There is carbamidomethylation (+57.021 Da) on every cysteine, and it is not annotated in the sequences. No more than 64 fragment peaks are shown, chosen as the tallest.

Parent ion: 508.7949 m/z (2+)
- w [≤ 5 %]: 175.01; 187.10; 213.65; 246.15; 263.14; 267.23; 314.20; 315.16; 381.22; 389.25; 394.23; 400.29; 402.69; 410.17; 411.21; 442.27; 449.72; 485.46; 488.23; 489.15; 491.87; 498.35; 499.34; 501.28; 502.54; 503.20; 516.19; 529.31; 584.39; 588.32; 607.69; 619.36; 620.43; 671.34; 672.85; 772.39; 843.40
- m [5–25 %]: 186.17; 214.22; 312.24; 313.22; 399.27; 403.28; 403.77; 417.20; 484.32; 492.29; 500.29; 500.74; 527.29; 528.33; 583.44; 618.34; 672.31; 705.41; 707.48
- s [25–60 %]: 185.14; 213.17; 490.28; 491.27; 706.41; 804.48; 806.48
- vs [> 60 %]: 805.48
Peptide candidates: {"LVVSQPFAR": "confident"}
Mods: none
Molecular formula: C47H77N13O12
Share of listed intensity explained: 32%
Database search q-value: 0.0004
From protein: asparagine--tRNA ligase (AB1Y20_001835, A0AB34KAM8)
Protein positions: 471-479
Protein's organism: Prymnesium parvum
Precursor neutral mass: 1015.575 Da
Order taken from the database: L1-V2, P6-F7, A8-R9
Annotation:
185.14	a2
213.17	b2
246.15	y2
312.24	b3
399.27	b4
402.69	y7^2
490.28	y4
499.34	a5
527.29	b5
618.34	y5
705.41	y6
804.48	y7

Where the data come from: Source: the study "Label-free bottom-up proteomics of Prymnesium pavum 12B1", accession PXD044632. The analysed material came from Prymnesium parvum. Sample conditions: strain: 12B1; material: lyophilized cell pellet; extract: tryptic peptides (urea/SDS lysate). Enzymatic digestion was performed using trypsin. Acquisition details: instrument Orbitrap Fusion, fragmentation CID. Fragment m/z values are accurate only to about 0.5.